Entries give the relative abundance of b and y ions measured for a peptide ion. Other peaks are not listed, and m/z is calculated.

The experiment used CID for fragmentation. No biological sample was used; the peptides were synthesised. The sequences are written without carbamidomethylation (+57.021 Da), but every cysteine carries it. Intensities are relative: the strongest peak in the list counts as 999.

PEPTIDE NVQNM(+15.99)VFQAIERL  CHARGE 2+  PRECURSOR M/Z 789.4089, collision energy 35
[288.203,140] <y2>
[342.177,60] <b3>
[417.246,400] <y3>
[438.751,10] <y7^2+>
[456.220,30] <b4>
[488.285,10] <y8^2+>
[530.330,340] <y4>
[561.802,20] <y9^2+>
[601.367,390] <y5>
[603.255,110] <b5>
[618.824,30] <y10^2+>
[682.853,799] <y11^2+>
[702.324,200] <b6>
[723.862,999] <b12^2+>
[729.425,280] <y6>
[732.387,260] <y12^2+>
[849.392,100] <b7>
[876.494,450] <y7>
[975.562,180] <y8>
[977.451,150] <b8>
[1048.488,170] <b9>
[1122.598,100] <y9>
[1161.572,280] <b10>
[1236.641,260] <y10>
[1290.615,120] <b11>
[1364.699,90] <y11>

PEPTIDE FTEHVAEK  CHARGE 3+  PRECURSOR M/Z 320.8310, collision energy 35
[147.113,31] <y1>
[223.634,52] <y4^2+>
[249.123,146] <b2>
[258.116,94] <b4^2+>
[276.155,31] <y2>
[292.164,83] <y5^2+>
[307.650,52] <b5^2+>
[347.193,114] <y3>
[356.685,333] <y6^2+>
[407.690,999] <b7^2+>
[446.261,83] <y4>
[515.225,62] <b4>
[583.320,42] <y5>

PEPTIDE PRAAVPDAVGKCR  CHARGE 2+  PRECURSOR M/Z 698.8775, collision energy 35
[254.161,80] <b2>
[325.198,60] <b3>
[396.235,50] <b4>
[451.729,40] <y8^2+>
[463.245,20] <y3>
[467.759,90] <b10^2+>
[495.304,130] <b5>
[520.266,30] <y4>
[536.782,20] <y10^2+>
[592.357,60] <b6>
[611.822,80] <b12^2+>
[619.334,50] <y5>
[650.351,70] <y12^2+>
[690.372,999] <y6>
[707.383,559] <b7>
[778.421,30] <b8>
[805.398,20] <y7>
[877.489,50] <b9>
[902.451,250] <y8>
[934.510,60] <b10>
[1001.520,20] <y9>
[1062.605,40] <b11>
[1072.557,80] <y10>
[1143.594,220] <y11>
[1222.636,50] <b12>